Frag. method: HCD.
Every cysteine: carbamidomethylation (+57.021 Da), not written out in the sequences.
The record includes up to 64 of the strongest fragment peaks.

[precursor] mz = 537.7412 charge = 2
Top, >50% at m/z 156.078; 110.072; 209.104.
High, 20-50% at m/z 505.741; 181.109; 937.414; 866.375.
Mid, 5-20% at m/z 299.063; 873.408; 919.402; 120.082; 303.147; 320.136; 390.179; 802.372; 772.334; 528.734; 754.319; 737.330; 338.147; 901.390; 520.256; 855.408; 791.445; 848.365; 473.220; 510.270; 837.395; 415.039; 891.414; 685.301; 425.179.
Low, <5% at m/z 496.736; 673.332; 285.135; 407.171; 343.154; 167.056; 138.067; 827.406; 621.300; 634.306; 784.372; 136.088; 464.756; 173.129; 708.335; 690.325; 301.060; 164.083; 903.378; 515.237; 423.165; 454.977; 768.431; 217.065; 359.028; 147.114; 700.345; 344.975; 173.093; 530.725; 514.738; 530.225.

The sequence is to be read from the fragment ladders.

The neutral mass of the precursor (m/z 537.7412, 2+) is 1073.468 Da.

y series read C-terminus first; origin at water plus a proton (19.018):
y1 156.078: +137.060 = H
y2 303.147: +147.069 = F
y3 390.179: +87.032 = S
y(n) 737.330: +347.151 = a gap of unknown composition
y(n) 866.375: +129.045 = E
y(n) 937.414: +71.039 = A
Subtract the last y ion from the whole peptide (MH+): 137.06 = H

Starting from a proton (1.007), the b series reads from the N-terminus:
b2 209.104: +208.097 = a gap that could be A + H
b3 338.147: +129.043 = E
b4 425.179: +87.032 = S
b6 685.301: +260.122 = a gap that could be L/I + M(+15.99), or P + Y
b7 772.334: +87.033 = S
b8 919.402: +147.068 = F
Mass difference, last b ion to MH+ minus H2O: 137.06 = H

Combined: HAES[260.122 Da]SFH. These steps give only the mass of each gap.

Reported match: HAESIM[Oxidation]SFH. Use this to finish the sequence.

- IM[Oxidation]: calculated 260.119, observed 260.122
Calculated mass 1073.460 Da; observed 1073.468 Da.

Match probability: 99%
Assignments: 110.072: immonium H, 120.082: immonium F, 138.067: y1-H2O, 156.078: y1, 181.109: a2, 209.104: b2, 285.135: y2-H2O, 303.147: y2, 320.136: b3-H2O, 338.147: b3, 343.154: b6++, 390.179: y3, 407.171: b4-H2O, 425.179: b4, 473.220: y4-CH4SO, 505.741: precursor-CH4SO++, 520.256: b5-H2O, 528.734: precursor-H2O++, 621.300: b6-CH4SO, 673.332: y6-CH4SO, 685.301: b6, 708.335: b7-CH4SO, 737.330: y6, 754.319: b7-H2O, 772.334: b7, 802.372: y7-CH4SO, 848.365: y7-H2O, 855.408: b8-CH4SO, 866.375: y7, 901.390: b8-H2O, 919.402: b8, 937.414: y8